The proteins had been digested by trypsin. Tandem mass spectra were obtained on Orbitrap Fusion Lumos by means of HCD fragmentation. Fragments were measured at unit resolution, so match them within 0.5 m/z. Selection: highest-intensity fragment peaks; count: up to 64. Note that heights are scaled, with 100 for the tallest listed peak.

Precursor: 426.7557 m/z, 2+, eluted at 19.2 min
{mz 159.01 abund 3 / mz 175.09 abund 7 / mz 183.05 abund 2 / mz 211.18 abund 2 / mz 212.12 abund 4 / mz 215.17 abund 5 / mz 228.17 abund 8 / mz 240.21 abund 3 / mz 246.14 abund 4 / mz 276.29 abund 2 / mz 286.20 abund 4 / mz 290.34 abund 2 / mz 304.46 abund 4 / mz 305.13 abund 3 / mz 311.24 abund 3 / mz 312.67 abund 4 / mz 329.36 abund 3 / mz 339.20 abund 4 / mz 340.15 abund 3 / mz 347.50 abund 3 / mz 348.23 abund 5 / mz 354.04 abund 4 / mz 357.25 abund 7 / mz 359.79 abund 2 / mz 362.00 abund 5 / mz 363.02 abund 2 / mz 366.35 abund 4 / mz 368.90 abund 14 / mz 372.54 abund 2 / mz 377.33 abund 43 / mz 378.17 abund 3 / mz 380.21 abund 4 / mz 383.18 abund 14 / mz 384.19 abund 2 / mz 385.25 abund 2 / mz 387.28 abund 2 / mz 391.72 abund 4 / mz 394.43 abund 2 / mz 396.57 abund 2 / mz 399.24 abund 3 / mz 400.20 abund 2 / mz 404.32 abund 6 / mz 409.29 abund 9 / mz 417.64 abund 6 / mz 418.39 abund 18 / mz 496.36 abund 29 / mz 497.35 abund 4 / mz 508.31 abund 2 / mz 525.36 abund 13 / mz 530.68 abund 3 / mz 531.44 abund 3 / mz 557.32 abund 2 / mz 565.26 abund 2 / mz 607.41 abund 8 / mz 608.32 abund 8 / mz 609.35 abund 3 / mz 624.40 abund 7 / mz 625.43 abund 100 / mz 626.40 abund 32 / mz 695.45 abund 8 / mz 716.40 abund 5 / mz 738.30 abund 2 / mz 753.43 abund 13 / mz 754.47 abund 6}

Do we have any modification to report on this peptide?
Nope.

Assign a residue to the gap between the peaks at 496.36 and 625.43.
Measured gap 129.07 versus residue mass 129.04: a match to glutamate (E).

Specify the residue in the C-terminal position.
Arginine, written R.

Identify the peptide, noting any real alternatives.
VKEIHAR
Conf.: very high
Other possibilities: none in contention

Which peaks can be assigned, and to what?
625.43: y5, 377.33: y6²⁺, 626.40: y5 iso1, 496.36: y4, 383.18: y3, 753.43: y6, 228.17: b2, 175.09: y1, 357.25: b3, 754.47: y6 iso1, 497.35: y4 iso1, 246.14: y2, 339.20: b3-H2O, 384.19: y3 iso1, 211.18: b2-NH3

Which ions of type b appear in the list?
b2 and b3.

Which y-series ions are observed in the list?
y1, y2, y3, y4, y5 and y6.